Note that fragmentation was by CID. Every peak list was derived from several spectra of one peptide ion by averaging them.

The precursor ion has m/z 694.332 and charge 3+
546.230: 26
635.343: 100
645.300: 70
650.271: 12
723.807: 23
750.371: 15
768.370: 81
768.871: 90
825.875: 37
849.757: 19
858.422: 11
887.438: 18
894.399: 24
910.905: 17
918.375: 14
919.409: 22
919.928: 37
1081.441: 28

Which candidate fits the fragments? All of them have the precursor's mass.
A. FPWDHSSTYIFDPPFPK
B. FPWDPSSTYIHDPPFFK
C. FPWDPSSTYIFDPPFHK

Answer: B, FPWDPSSTYIHDPPFFK.

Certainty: 0.99
What each peak is:
635.343,y5
768.871,y13++ iso1
768.370,y13++
645.300,y16+++
825.875,y14++
1081.441,b9
546.230,b4
894.399,b15++
723.807,b12++
887.438,y7
750.371,y6
918.375,b8